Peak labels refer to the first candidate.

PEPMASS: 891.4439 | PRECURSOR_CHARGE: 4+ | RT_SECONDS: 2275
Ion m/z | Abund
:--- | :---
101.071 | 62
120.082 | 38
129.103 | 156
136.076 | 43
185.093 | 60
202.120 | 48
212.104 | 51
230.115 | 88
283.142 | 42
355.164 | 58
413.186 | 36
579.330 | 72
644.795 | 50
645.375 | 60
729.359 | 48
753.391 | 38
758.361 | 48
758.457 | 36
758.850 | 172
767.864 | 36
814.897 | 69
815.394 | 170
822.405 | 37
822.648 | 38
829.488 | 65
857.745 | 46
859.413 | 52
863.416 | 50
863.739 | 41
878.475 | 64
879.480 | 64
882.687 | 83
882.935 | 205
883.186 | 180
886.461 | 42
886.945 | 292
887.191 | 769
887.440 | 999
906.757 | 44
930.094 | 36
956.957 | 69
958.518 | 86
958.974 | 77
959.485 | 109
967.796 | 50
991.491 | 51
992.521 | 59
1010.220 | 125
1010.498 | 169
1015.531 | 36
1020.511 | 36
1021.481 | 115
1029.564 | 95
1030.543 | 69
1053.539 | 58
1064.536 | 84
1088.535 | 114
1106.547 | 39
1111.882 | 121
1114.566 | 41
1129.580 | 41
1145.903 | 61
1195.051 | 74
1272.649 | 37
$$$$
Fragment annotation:
| m/z | ion |
|---|---|
| 758.457 | y(7) |
| 829.488 | y(8) |
| 958.518 | y(9) |
| 1029.564 | y(10) |
| 579.330 | y(11)(2+) |
| 958.974 | y(17)(2+) |
| 1015.531 | y(18)(2+) |
| 1129.580 | y(20)(2+) |
| 753.391 | y(20)(3+) |
| 1064.536 | y(28)(3+) |
| 1111.882 | y(30)(3+) |
| 230.115 | b(2) |
| 212.104 | b(2)-H2O |
| 283.142 | b(3)-H2O |
| 355.164 | b(4)-NH3 |
| 644.795 | b(12)-NH3(2+) |
| 758.361 | b(14)-H2O(2+) |
| 758.850 | b(14)-NH3(2+) |
| 814.897 | b(15)-H2O(2+) |
| 815.394 | b(15)-NH3(2+) |
| 863.416 | b(16)-H2O(2+) |
| 956.957 | b(17)-NH3(2+) |
| 1021.481 | b(18)-NH3(2+) |
| 1195.051 | b(21)-NH3(2+) |
| 101.071 | a(1) |
| 202.120 | a(2) |
| 886.945 | p-H2O(4+) |
| 887.191 | p-NH3(4+) |
| 413.186 | int. PWE |
| 120.082 | immonium F |
| 136.076 | immonium Y |
| 887.440 | p-NH3(4+) isotope |
Assignment: QTAAYGHFGRTDLDLPWEMTDKAEALKEQAGL
Estimated confidence: high
Runners-up: none close
Mods: none
Formula: C157H240N42O51S
Theoretical neutral mass: 3561.7198 Da
Error: +7.5 ppm
Intensity explained: 64%
Backbone bonds with an ion: 10 of 31
Species: Acididesulfobacillus acetoxydans
Observed mass: 3561.746 Da

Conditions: Sample organism: Acididesulfobacillus acetoxydans. Conditions of this sample: strain: DSM 29876; material: cells; medium: anoxic basal medium with glycerol and yeast extract; time: mid-exponential phase; treatment: sulfate as electron acceptor (20 mM sulfate). Protein cleavage by trypsin. Precursors were fragmented using HCD; instrument: Orbitrap Exploris 480.